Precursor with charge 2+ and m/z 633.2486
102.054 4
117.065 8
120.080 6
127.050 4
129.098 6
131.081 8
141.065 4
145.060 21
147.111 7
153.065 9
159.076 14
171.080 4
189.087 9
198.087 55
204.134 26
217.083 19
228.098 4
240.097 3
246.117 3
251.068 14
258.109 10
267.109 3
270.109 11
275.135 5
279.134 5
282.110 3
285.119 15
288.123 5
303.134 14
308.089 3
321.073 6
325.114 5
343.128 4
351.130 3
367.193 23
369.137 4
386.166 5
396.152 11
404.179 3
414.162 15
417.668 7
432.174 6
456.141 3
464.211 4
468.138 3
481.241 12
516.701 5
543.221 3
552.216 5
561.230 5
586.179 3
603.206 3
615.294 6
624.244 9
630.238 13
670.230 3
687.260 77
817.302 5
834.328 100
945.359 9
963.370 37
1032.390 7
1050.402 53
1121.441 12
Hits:
1. GSASEFGC(mmts)NYGK [99%]
Modifications: methylthio (MMTS) blocking on C8 | Chemical formula: C52H76N14O19S2 | Error: -2.1 ppm | Cleavages seen: 9 of 11 | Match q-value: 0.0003 | Neutral mass: 1264.483 Da | Residues whose order the peaks leave open: G1-S2, N9-Y10
What each peak is:
102.054 4 imm(E)
117.065 8 a2+
120.080 6 imm(F)
127.050 4 b2-H2O+
129.098 6 none
131.081 8 int. SA-CO
141.065 4 int. SA-H2O
145.060 21 b2+
147.111 7 y1+
153.065 9 none
159.076 14 int. SA
171.080 4 none
189.087 9 int. SE-CO
198.087 55 b3-H2O+
204.134 26 y2+
217.083 19 int. SE
228.098 4 none
240.097 3 none
246.117 3 none
251.068 14 none
258.109 10 none
267.109 3 none
270.109 11 none
275.135 5 a4+
279.134 5 none
282.110 3 none
285.119 15 b4-H2O+
288.123 5 none
303.134 14 b4+
308.089 3 none
321.073 6 none
325.114 5 none
343.128 4 none
351.130 3 none
367.193 23 none
369.137 4 none
386.166 5 none
396.152 11 none
404.179 3 a5+
414.162 15 b5-H2O+
417.668 7 y7++
432.174 6 b5+
456.141 3 none
464.211 4 y4-NH3+
468.138 3 int. FGC(mmts)N
481.241 12 y4+
516.701 5 y9-H2O++
543.221 3 none
552.216 5 y10-H2O++
561.230 5 none
586.179 3 none
603.206 3 none
615.294 6 none
624.244 9 precursor-H2O++
630.238 13 y5+
670.230 3 y6-NH3+
687.260 77 y6+
817.302 5 y7-NH3+
834.328 100 y7+
945.359 9 y8-H2O+
963.370 37 y8+
1032.390 7 y9-H2O+
1050.402 53 y9+
1121.441 12 y10+

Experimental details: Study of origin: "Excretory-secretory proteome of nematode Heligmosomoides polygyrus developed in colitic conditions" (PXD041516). The sample is from Heligmosomoides polygyrus bakeri. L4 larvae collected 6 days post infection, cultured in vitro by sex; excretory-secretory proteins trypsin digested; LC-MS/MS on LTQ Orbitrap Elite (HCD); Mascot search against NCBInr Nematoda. Experimental condition: material: excretory-secretory products; time: L4 stage (6 days post infection). The proteins were cleaved with trypsin. Instrument | LTQ Orbitrap Elite.